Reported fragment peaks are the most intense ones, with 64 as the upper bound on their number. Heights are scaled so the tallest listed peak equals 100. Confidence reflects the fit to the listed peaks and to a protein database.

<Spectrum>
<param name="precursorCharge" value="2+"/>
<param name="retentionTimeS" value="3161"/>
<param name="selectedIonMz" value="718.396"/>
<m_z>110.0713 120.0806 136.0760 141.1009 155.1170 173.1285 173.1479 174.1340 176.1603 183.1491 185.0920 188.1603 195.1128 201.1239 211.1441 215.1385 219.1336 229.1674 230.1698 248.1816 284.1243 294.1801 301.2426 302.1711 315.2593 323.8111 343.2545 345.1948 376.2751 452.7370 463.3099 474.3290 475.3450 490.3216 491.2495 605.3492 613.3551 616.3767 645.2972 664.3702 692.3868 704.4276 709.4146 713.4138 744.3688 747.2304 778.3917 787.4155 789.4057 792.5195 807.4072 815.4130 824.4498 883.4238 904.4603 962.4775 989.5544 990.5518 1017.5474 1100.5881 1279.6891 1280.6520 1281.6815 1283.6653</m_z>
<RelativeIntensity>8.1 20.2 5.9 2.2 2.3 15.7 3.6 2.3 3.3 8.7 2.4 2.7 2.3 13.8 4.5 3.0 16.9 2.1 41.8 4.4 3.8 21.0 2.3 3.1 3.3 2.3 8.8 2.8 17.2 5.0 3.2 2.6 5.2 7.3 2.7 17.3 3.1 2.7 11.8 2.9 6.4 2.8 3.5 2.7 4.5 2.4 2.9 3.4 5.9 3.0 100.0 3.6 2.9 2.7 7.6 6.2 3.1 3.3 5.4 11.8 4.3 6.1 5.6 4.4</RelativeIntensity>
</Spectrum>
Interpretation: (tmt)-LFDSDPITVTV
Match confidence: 0.99
PTMs: a TMT 6/10/11-plex tag on the N-terminus
Molecular formula: C63[13C]4H107N12[15N]O21
Bond coverage: 8 of 10
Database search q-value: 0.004
Source protein: Clusterin (CLU, P10909)
Location: 409-419
Organism: Homo sapiens
Neutral mass: 1434.777 Da
Cleavage: one end was not made by the enzyme
Peak assignments:
120.0806,imm(F)
183.1491,int PI-CO
201.1239,y2-H2O
211.1441,int PI
215.1385,int IT
219.1336,y2
230.1698,cleaved tag
302.1711,int TVT
315.2593,a1
343.2545,b1
490.3216,b2
605.3492,b3
692.3868,b4
807.4072,b5
904.4603,b6
989.5544,a7
990.5518,a7 isotope
1017.5474,b7
1100.5881,b8-H2O

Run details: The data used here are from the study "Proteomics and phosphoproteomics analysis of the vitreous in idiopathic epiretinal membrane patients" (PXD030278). In terms of species, the sample is from Homo sapiens. Sample conditions: material: vitreous humor. The sample was digested using trypsin. Tandem mass spectra were obtained on Orbitrap Exploris 480 by means of HCD fragmentation.